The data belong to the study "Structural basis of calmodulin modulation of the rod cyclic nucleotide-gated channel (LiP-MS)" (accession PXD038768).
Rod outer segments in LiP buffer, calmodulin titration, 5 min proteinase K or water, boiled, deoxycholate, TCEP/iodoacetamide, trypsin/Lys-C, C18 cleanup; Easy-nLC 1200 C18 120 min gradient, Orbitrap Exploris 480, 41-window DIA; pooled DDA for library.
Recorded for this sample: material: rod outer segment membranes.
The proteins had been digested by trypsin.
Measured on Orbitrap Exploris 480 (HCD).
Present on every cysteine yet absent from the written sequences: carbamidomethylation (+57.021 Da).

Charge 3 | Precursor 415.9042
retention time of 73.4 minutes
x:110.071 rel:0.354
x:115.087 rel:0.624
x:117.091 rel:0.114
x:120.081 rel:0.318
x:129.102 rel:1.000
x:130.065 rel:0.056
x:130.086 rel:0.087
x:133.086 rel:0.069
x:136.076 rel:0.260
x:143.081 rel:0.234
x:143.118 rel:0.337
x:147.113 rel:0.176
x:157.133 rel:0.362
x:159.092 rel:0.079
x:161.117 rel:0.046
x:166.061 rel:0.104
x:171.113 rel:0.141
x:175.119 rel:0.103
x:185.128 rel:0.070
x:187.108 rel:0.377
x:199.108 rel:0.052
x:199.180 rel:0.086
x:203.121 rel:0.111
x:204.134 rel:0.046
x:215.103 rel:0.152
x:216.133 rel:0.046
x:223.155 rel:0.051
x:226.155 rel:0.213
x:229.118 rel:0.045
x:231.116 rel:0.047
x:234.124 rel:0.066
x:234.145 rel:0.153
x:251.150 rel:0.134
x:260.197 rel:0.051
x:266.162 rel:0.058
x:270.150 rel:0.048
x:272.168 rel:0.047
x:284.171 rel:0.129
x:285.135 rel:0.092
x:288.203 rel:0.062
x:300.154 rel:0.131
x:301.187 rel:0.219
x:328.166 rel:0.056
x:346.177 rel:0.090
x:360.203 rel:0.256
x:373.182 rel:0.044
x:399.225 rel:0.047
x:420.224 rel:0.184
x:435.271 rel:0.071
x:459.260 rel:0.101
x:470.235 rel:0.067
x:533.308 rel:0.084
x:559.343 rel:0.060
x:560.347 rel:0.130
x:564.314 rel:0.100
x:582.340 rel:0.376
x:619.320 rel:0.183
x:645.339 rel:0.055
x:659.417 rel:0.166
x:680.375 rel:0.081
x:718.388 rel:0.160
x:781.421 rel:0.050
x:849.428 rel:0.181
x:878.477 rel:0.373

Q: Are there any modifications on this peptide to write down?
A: No, nothing to report.

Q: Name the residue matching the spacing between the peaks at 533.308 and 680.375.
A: Observed 147.067, residue mass 147.068, matched to phenylalanine (F).

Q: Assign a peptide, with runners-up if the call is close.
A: {"AAPKPTFLWSK": 0.99}

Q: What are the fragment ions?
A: 147.11: y1, 234.15: y2, 420.22: y3, 533.31: y4, 680.38: y5, 781.42: y6, 878.48: y7, 143.08: b2, 129.10: y1-H2O, 130.09: y1-NH3, 216.13: y2-H2O, 115.09: a2, 328.17: internal-PTF-H2O, 346.18: internal-PTF, 459.26: internal-PTFL, 645.34: internal-PTFLW, 120.08: immonium F, 159.09: immonium W

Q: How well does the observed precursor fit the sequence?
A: Theory gives m/z 415.9045; the error is then -0.8 ppm.

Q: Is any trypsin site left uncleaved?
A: Missed cleavages: none.

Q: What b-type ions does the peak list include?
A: b2.

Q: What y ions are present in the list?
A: y1, y2, y3, y4, y5, y6 and y7.